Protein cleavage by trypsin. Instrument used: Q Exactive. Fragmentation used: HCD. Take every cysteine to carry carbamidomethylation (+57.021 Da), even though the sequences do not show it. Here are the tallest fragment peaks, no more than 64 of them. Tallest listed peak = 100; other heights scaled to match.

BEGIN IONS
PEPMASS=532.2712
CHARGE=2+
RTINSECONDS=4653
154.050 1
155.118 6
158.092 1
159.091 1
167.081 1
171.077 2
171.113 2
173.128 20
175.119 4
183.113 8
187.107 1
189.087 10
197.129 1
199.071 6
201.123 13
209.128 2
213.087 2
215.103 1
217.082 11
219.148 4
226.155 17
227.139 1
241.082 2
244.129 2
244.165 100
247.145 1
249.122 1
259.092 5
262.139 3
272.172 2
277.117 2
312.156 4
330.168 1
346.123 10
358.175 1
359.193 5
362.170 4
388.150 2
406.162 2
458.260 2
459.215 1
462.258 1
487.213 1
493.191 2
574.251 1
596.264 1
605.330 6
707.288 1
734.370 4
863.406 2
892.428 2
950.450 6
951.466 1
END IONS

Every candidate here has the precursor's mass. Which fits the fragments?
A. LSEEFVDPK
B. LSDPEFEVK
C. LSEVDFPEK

LSEEFVDPK, listed as A.

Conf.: almost certain
Peak identities: y2 244.165; a2 173.128; y2-H2O 226.155; b2 201.123; internal-SE 217.082; internal-SE-CO 189.087; internal-SEE 346.123; b2-H2O 183.113; y5 605.330; y8 950.450; internal-SE-H2O 199.071; internal-EE 259.092; y3 359.193; internal-FVD 362.170; b3-H2O 312.156; internal-FV-CO 219.148; y6 734.370; y7 863.406; internal-EEF 406.162; internal-EEF-H2O 388.150; y4 458.260; internal-DP 213.087; internal-SEEF 493.191; internal-EE-H2O 241.082; internal-EF 277.117; internal-VD-CO 187.107; internal-VD 215.103; b4 459.215; b3 330.168; internal-FV 247.145; y2-NH3 227.139; internal-EF-CO 249.122